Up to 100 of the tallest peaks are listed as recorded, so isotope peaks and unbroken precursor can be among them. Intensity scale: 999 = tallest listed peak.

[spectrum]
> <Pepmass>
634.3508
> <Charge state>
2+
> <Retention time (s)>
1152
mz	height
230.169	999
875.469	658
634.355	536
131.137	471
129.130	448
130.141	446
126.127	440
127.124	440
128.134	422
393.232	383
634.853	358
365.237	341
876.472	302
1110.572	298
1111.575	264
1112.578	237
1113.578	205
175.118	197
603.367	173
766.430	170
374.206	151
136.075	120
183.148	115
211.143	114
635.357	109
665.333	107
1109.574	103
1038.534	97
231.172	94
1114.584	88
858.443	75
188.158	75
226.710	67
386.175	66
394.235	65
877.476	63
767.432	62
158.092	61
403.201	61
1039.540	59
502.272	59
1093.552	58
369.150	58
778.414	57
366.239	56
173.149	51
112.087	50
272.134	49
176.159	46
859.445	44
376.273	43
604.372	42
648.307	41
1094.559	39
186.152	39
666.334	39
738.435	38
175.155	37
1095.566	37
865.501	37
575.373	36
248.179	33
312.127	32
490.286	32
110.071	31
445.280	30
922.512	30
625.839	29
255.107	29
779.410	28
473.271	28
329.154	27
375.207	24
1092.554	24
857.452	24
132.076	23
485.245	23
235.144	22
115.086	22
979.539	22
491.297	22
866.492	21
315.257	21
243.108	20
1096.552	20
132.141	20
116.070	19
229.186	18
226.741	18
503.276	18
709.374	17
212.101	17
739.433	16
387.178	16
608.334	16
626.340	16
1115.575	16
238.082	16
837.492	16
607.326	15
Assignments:
175.118  y1 +R
403.201  y4 +GGN
502.272  y5 +V
665.333  y6 +Y
778.414  y7 +I
875.469  y8 +P
393.232  b1 +[+229.1629]-Y
490.286  b2 +P
603.367  b3 +I
766.430  b4 +Y
865.501  b5 +V
922.512  b6 +G
979.539  b7 +G
158.092  y1-NH3
272.134  y2-NH3
329.154  y3-NH3
386.175  y4-NH3
485.245  y5-NH3
648.307  y6-NH3
858.443  y8-NH3
365.237  a1
575.373  a3
738.435  a4
837.492  a5
625.839  precursor-NH3++
634.355  precursor++
183.148  int PI-CO
211.143  int PI
374.206  int PIY
473.271  int PIYV
112.087  R-NH3 immonium
136.075  Y immonium
230.169  cleaved tag
126.127  reporter ion
127.124  reporter ion
128.134  reporter ion
129.130  reporter ion
130.141  reporter ion
131.137  reporter ion
132.141  reporter ion iso1
231.172  cleaved tag iso1
366.239  a1 iso1
375.207  int PIY iso1
387.178  y4-NH3 iso1
394.235  b1 iso1
491.297  b2 iso1
503.276  y5 iso1
604.372  b3 iso1
626.340  precursor-NH3++ iso1
634.853  precursor++ iso1
635.357  precursor++ iso2
666.334  y6 iso1
739.433  a4 iso1
767.432  b4 iso1
779.410  y7 iso1
859.445  y8-NH3 iso1
866.492  b5 iso1
876.472  y8 iso1
877.476  y8 iso2
Candidate peptides:
1) [+229.1629]-YPIYVGGNR, 0.99
Modifications: a TMT 6/10/11-plex tag on the N-terminus
Molecular formula: C56[13C]4H91N14[15N]O15
Intensity explained: 79%
Bond coverage: 8 of 8
Order taken from the database: none

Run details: The origin of the sample is Arabidopsis thaliana. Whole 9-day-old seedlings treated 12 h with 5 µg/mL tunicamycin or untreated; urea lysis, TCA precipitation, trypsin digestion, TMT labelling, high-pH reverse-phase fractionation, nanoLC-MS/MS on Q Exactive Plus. The proteins were cleaved with trypsin. Fragment ions were generated by HCD.